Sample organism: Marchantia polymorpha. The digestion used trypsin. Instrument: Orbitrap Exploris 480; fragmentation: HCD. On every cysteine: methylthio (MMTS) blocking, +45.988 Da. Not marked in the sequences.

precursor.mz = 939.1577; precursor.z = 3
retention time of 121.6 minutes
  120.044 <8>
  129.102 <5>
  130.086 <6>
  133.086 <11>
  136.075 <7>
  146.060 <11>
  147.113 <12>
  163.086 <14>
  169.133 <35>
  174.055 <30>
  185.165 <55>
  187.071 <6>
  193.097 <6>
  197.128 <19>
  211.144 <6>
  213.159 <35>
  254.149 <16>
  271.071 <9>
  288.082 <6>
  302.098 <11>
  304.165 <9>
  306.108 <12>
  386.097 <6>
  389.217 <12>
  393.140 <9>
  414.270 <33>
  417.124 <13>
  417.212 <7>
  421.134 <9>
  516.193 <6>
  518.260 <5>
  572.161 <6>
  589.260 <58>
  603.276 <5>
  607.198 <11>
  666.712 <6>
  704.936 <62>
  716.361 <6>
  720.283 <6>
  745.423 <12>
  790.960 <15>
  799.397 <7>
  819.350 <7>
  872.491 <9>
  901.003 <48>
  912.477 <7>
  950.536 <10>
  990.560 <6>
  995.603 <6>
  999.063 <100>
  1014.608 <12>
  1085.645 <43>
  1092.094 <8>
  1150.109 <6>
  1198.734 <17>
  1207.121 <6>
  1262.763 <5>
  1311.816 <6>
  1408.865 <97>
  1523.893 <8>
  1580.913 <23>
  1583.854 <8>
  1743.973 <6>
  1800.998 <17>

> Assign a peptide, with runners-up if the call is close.
VLW[+3.9949]DDGEPVGYGDPLIAIRPSFPGIK, good, 90%

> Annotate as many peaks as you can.
y1 = 147.113 | y4 = 414.270 | y7 = 745.423 | y9 = 1014.608 | y10 = 1085.645 | y11 = 1198.734 | y12 = 1311.816 | y13 = 1408.865 | y13^2 = 704.936 | y14 = 1523.893 | y15 = 1580.913 | y15^2 = 790.960 | y16 = 1743.973 | y16^2 = 872.491 | y17 = 1800.998 | y17^2 = 901.003 | y18^2 = 950.536 | y19^2 = 999.063 | y21^2 = 1092.094 | y23^2 = 1207.121 | b2 = 213.159 | b4 = 518.260 | b7 = 819.350 | y1-18 = 129.102 | y1-17 = 130.086 | a2 = 185.165 | int PV-28 = 169.133 | int GE = 187.071 | int PV = 197.128 | int PL = 211.144 | int PVG = 254.149 | int DDG = 288.082 | int DGE = 302.098 | int LW[+3.9949] = 304.165 | int W[+3.9949]D = 306.108 | int GYGD = 393.140 | int DDGE = 417.124 | int PVGY = 417.212 | int W[+3.9949]DD = 421.134 | int PVGYGD = 589.260 | imm Y = 136.075

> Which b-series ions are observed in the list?
b2, b4 and b7.

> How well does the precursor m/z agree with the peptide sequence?
The theoretical m/z is 939.1604, which gives an error of -2.8 ppm.

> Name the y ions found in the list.
y1, y4, y7, y9, y10, y11, y12, y13, y14, y15, y16, y17, y18, y19, y21 and y23.

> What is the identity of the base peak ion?
For m/z 999.063, the assignment is y19^2: the last 19 residues (PVGYGDPLIAIRPSFPGIK), charge 2+.